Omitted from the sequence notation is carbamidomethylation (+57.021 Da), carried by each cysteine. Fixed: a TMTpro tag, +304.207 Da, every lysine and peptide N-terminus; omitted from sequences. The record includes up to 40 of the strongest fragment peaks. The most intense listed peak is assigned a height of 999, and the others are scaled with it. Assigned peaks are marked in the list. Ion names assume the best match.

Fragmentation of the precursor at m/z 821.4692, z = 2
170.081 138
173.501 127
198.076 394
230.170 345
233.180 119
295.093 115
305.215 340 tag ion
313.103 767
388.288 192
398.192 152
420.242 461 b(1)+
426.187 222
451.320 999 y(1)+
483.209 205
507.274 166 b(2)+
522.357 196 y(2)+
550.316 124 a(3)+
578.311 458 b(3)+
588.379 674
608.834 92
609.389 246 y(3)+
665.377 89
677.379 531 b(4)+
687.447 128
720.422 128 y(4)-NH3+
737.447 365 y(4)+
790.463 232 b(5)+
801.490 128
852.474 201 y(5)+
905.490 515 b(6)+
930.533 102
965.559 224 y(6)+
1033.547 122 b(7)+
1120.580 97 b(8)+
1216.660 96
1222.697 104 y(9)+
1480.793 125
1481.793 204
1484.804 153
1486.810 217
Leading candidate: DSAVLDQSAK (99%)
Calculated mass: 1640.9230 Da
Intensity explained: 54%
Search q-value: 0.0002
Organism: Rattus norvegicus
Neutral mass: 1640.924 Da

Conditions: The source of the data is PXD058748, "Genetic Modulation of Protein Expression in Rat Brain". Species sampled: Rattus norvegicus. Experimental condition: material: whole brain. Digestion of the proteins employed trypsin. MS2 spectra: HCD, acquired on Orbitrap Fusion.